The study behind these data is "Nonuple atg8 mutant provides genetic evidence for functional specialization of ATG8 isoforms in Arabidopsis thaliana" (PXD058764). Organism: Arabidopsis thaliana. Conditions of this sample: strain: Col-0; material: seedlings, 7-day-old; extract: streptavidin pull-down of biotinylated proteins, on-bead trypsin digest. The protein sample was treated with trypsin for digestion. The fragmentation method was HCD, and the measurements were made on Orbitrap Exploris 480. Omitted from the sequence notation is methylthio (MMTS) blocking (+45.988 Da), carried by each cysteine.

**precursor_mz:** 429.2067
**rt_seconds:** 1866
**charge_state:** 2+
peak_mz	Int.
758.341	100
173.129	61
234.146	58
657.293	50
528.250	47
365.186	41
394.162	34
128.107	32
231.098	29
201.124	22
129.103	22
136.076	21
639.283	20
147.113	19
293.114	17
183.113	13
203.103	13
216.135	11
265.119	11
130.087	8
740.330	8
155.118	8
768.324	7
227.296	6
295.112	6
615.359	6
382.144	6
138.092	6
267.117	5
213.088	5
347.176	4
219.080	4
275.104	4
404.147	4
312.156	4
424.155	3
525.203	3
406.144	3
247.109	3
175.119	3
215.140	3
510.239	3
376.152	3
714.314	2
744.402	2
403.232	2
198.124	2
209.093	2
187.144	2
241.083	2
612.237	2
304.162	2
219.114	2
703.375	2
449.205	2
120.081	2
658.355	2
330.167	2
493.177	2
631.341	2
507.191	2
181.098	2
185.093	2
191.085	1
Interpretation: VTEYMSK
Conf.: near certain, 99%
PTMs: none
Chemical formula: C37H60N8O13S
Precursor mass error: -1.4 ppm
Explained intensity: 85%
Bonds covered: 6 of 6
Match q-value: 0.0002
Measured neutral mass: 856.399 Da
Residues whose order the peaks leave open: none
Peak assignments:
mz,ion
129.103,y1-H2O
130.087,y1-NH3
136.076,immonium Y
147.113,y1
173.129,a2
183.113,b2-H2O
191.085,MS-CO internal
201.124,b2
203.103,TE-CO internal
213.088,TE-H2O internal
216.135,y2-H2O
219.080,MS internal
231.098,TE internal
234.146,y2
265.119,EY-CO internal
267.117,YM-CO internal
275.104,EY-H2O internal
293.114,EY internal
295.112,YM internal
312.156,b3-H2O
330.167,b3
347.176,y3-H2O
365.186,y3
376.152,TEY-H2O internal
382.144,YMS internal
394.162,TEY internal
406.144,EYM-H2O internal
424.155,EYM internal
510.239,y4-H2O
525.203,TEYM internal
528.250,y4
639.283,y5-H2O
657.293,y5
740.330,y6-H2O
758.341,y6